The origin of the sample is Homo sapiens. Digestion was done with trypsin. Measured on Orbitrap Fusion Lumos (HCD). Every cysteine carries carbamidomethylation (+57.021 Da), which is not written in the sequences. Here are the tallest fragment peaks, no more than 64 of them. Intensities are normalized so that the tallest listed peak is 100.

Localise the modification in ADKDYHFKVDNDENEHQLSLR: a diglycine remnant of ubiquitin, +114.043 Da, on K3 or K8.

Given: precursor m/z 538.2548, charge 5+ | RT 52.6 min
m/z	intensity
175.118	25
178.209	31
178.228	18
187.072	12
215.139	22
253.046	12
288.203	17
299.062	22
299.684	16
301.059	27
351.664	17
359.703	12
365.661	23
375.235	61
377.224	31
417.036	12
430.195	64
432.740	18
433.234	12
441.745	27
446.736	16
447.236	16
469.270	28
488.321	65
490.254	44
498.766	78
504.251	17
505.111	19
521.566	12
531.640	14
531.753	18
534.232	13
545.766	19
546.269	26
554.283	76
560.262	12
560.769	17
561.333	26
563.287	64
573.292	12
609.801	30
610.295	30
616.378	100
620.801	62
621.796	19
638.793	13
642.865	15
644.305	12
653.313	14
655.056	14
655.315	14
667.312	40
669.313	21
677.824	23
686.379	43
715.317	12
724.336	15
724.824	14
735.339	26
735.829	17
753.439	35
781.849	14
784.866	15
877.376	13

So it is K8: ADKDYHFK[GG]VDNDENEHQLSLR. A modification at K8 accounts for b6(2+) at 365.661, b4 at 430.195 and y15(3+) at 653.313, whereas one at K3 does not.

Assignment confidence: 90%
Next best: ADK[GG]DYHFKVDNDENEHQLSLR, 5%
Assignments, taking the likeliest candidate: y1 = 175.118 | b2 = 187.072 | y2 = 288.203 | y5-18(2+) = 299.684 | b6(2+) = 365.661 | y3 = 375.235 | y6(2+) = 377.224 | b4 = 430.195 | y7-18(2+) = 432.740 | y7-17(2+) = 433.234 | y7(2+) = 441.745 | y4 = 488.321 | y8-17(2+) = 490.254 | y8(2+) = 498.766 | b12(3+) = 521.566 | y9-18(2+) = 554.283 | b8(2+) = 560.262 | y9(2+) = 563.287 | b9(2+) = 609.801 | y5 = 616.378 | y10(2+) = 620.801 | y15(3+) = 653.313 | b10(2+) = 667.312 | y11-17(2+) = 669.313 | y11(2+) = 677.824 | b11(2+) = 724.336 | y12(2+) = 735.339 | y6 = 753.439 | b12(2+) = 781.849 | y13(2+) = 784.866 | b7 = 877.376